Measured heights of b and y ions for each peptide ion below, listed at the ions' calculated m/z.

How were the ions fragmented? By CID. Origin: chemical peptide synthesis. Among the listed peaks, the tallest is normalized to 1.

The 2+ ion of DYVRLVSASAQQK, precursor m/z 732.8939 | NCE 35
275.171 0.05 (y2)
279.098 0.04 (b2)
316.672 0.01 (y6^2)
360.188 0.01 (y7^2)
378.166 0.01 (b3)
403.230 0.03 (y3)
409.722 0.01 (y8^2)
474.267 0.10 (y4)
496.264 0.03 (b9^2)
531.783 0.03 (b10^2)
534.267 0.15 (b4)
544.315 0.10 (y10^2)
561.299 0.22 (y5)
593.849 0.10 (y11^2)
595.812 0.15 (b11^2)
632.336 0.15 (y6)
647.351 0.14 (b5)
659.841 0.21 (b12^2)
675.380 1.00 (y12^2)
719.368 0.33 (y7)
746.420 0.38 (b6)
818.437 0.10 (y8)
833.452 0.16 (b7)
904.489 0.38 (b8)
931.521 0.10 (y9)
991.521 0.25 (b9)
1062.558 0.33 (b10)
1087.622 0.02 (y10)
1190.616 0.58 (b11)
1318.675 0.23 (b12)

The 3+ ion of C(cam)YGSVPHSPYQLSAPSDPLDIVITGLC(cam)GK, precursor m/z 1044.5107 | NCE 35
324.101 0.02 (b2)
364.165 0.06 (y3)
381.123 0.02 (b3)
401.171 0.01 (b7^2)
424.239 0.02 (y8^2)
444.687 0.01 (b8^2)
468.155 0.03 (b4)
477.249 0.03 (y4)
534.270 0.13 (y5)
538.294 0.03 (y10^2)
567.223 0.03 (b5)
635.318 0.26 (y6)
638.774 0.05 (b11^2)
643.363 0.10 (y12^2)
664.276 0.03 (b6)
695.316 0.08 (b12^2)
700.876 0.07 (y13^2)
738.832 0.08 (b13^2)
744.392 0.02 (y14^2)
748.402 0.25 (y7)
774.351 0.19 (b14^2)
792.919 1.00 (y15^2)
801.335 0.03 (b7)
822.877 0.04 (b15^2)
828.437 0.29 (y16^2)
847.471 0.26 (y8)
866.393 0.07 (b16^2)
871.953 0.05 (y17^2)
888.367 0.10 (b8)
923.907 0.33 (b17^2)
928.495 0.08 (y18^2)
960.555 0.21 (y9)
972.433 0.04 (b18^2)
985.420 0.04 (b9)
992.525 0.11 (y19^2)
1028.975 0.09 (b19^2)
1074.056 0.02 (y20^2)
1075.582 0.11 (y10)
1086.489 0.09 (b20^2)
1122.583 0.03 (y21^2)
1143.031 0.11 (b21^2)
1148.483 0.06 (b10)
1166.099 0.05 (y22^2)
1188.666 0.04 (y11)
1192.565 0.20 (b22^2)
1234.628 0.06 (y23^2)
1249.107 0.16 (b23^2)
1276.542 0.08 (b11)
1283.155 0.11 (y24^2)
1285.718 0.47 (y12)
1299.631 0.15 (b24^2)
1328.142 0.03 (b25^2)
1332.689 0.09 (y25^2)
1376.205 0.09 (y26^2)
1384.684 0.07 (b26^2)
1389.626 0.12 (b12)
1400.745 0.09 (y13)
1404.715 0.10 (y27^2)
1464.699 0.02 (b27^2)
1476.658 0.09 (b13)
1486.247 0.02 (y28^2)
1487.777 0.02 (y14)
1493.210 0.02 (b28^2)
1547.695 0.46 (b14)
1584.830 0.61 (y15)
1655.867 0.06 (y16)
1731.780 0.01 (b16)
1742.899 0.05 (y17)
1846.807 0.04 (b17)

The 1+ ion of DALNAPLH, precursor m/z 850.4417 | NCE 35
269.161 0.02 (y2)
300.155 0.01 (b3)
366.214 1.00 (y3)
414.198 0.03 (b4)
437.251 0.22 (y4)
485.235 0.22 (b5)
551.294 0.19 (y5)
582.288 0.07 (b6)
664.378 0.15 (y6)
695.372 0.23 (b7)
735.415 0.39 (y7)

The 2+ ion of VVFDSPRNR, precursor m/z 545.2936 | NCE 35
175.119 0.05 (y1)
199.144 0.04 (b2)
271.662 0.03 (y4^2)
289.162 0.03 (y2)
315.178 1.00 (y5^2)
372.691 0.02 (y6^2)
446.225 0.11 (y7^2)
461.239 0.03 (b4)
495.759 0.06 (y8^2)
629.348 0.08 (y5)
744.375 0.02 (y6)
801.425 0.02 (b7)
891.443 0.03 (y7)
915.468 0.04 (b8)

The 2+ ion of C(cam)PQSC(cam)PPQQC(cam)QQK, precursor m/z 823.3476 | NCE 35
258.091 0.02 (b2)
386.149 0.07 (b3)
473.181 0.05 (b4)
507.245 0.08 (y8^2)
563.261 0.07 (y4)
587.261 0.04 (y9^2)
633.212 0.23 (b5)
691.319 0.06 (y5)
694.806 0.06 (y11^2)
743.332 0.05 (y12^2)
916.431 0.08 (y7)
955.376 0.03 (b8)
1013.483 1.00 (y8)
1083.435 0.03 (b9)
1173.514 0.12 (y9)
1243.465 0.03 (b10)
1260.546 0.09 (y10)
1371.524 0.02 (b11)
1388.604 0.01 (y11)
1499.582 0.01 (b12)

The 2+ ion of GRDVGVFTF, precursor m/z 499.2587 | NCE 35
166.086 0.26 (y1)
267.134 0.45 (y2)
414.202 0.78 (y3)
416.719 0.78 (b8^2)
428.225 0.07 (b4)
485.247 0.03 (b5)
513.271 0.01 (y4)
570.292 0.04 (y5)
584.315 1.00 (b6)
669.361 0.04 (y6)
731.383 0.57 (b7)
832.431 0.54 (b8)

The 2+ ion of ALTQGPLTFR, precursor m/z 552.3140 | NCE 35
175.119 0.02 (y1)
185.128 0.07 (b2)
286.176 0.09 (b3)
322.187 0.13 (y2)
409.730 0.06 (y7^2)
414.235 0.07 (b4)
423.235 0.11 (y3)
460.253 1.00 (y8^2)
471.256 0.11 (b5)
516.795 0.03 (y9^2)
633.372 0.32 (y5)
681.393 0.05 (b7)
690.393 0.71 (y6)
782.441 0.06 (b8)
818.452 0.22 (y7)
919.500 0.21 (y8)
929.509 0.03 (b9)

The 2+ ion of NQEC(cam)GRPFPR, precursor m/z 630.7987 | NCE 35
243.109 0.18 (b2)
272.172 0.21 (y2)
336.701 0.05 (y5^2)
365.211 0.05 (y6^2)
372.151 0.16 (b3)
373.156 0.05 (b6^2)
419.240 0.05 (y3)
421.682 0.05 (b7^2)
445.227 0.92 (y7^2)
495.217 0.21 (b8^2)
509.748 0.21 (y8^2)
516.293 1.00 (y4)
532.182 0.11 (b4)
543.743 0.34 (b9^2)
573.777 0.29 (y9^2)
672.394 0.05 (y5)
729.415 0.16 (y6)
745.305 0.47 (b6)
842.357 0.08 (b7)
889.446 0.08 (y7)
989.426 0.21 (b8)
1018.489 0.08 (y8)
1086.479 0.18 (b9)

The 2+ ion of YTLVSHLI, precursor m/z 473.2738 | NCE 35
245.186 0.20 (y2)
265.118 0.44 (b2)
341.218 0.15 (y6^2)
378.202 0.11 (b3)
382.245 0.11 (y3)
391.742 0.04 (y7^2)
407.727 0.21 (b7^2)
564.303 0.02 (b5)
568.345 0.37 (y5)
681.429 1.00 (y6)
701.362 0.07 (b6)
782.477 0.06 (y7)
814.446 0.12 (b7)

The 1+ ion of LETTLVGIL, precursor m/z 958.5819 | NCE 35
344.182 0.03 (b3)
445.229 0.01 (b4)
514.360 0.06 (y5)
558.313 0.06 (b5)
615.408 0.03 (y6)
657.382 0.25 (b6)
714.403 0.23 (b7)
827.487 1.00 (b8)

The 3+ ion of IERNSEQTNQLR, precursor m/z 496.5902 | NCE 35
175.119 0.12 (y1)
243.134 0.16 (b2)
288.203 0.23 (y2)
300.659 0.05 (b5^2)
316.180 0.16 (y5^2)
365.180 0.77 (b6^2)
380.209 0.37 (y6^2)
399.235 0.05 (b3)
416.262 0.33 (y3)
429.209 0.74 (b7^2)
479.733 0.49 (b8^2)
488.246 0.02 (y8^2)
513.278 0.07 (b4)
530.305 0.63 (y4)
536.755 0.12 (b9^2)
600.310 0.23 (b5)
623.318 0.35 (y10^2)
631.352 1.00 (y5)
657.326 0.12 (b11^2)
687.840 0.21 (y11^2)
729.353 0.49 (b6)
759.411 0.63 (y6)
857.411 0.14 (b7)
958.459 0.05 (b8)